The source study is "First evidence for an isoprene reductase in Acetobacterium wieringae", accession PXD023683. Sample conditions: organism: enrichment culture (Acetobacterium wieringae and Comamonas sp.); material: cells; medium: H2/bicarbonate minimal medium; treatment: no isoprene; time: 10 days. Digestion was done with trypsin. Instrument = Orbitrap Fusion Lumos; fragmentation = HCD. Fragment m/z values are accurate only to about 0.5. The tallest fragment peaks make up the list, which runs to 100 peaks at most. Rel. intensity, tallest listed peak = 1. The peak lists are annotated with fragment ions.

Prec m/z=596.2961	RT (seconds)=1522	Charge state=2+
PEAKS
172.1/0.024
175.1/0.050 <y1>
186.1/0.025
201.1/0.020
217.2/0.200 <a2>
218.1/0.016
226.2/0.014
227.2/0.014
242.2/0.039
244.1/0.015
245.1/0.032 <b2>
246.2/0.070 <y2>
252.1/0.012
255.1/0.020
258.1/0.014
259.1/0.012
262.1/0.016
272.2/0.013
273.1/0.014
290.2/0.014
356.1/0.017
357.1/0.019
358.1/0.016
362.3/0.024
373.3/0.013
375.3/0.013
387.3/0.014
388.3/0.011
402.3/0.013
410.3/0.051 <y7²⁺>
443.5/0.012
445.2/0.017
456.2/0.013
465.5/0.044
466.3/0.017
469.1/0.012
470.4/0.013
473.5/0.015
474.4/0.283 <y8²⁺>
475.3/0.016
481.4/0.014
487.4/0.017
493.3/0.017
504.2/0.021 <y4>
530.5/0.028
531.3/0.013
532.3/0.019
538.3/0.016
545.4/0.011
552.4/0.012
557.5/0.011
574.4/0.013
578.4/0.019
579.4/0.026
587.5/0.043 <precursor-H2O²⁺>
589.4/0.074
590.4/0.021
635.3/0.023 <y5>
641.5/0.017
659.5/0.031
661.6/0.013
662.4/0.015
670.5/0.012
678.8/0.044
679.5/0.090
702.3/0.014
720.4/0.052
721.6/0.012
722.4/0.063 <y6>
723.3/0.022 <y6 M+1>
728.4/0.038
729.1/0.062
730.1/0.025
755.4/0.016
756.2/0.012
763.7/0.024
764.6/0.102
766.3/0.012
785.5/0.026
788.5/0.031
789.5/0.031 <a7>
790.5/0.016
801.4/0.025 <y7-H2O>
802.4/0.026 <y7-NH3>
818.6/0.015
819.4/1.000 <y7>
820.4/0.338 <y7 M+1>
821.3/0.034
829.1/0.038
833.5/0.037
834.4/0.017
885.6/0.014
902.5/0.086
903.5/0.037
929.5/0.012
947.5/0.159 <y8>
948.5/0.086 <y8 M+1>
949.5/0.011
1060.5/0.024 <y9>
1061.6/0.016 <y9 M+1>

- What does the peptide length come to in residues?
  Length: 10 residues.

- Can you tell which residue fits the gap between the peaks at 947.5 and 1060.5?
  The residue matching the gap of 113.0 is leucine or isoleucine (L/I), residue mass 113.1.

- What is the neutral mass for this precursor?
  It comes to 1190.578 Da, via (m/z − 1.00728) × 2.

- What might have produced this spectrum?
  MIKPSMEEAR, probability 0.99

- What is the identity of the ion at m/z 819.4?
  The ion y7 accounts for m/z 819.4: the last 7 residues (PSMEEAR), charge 1+.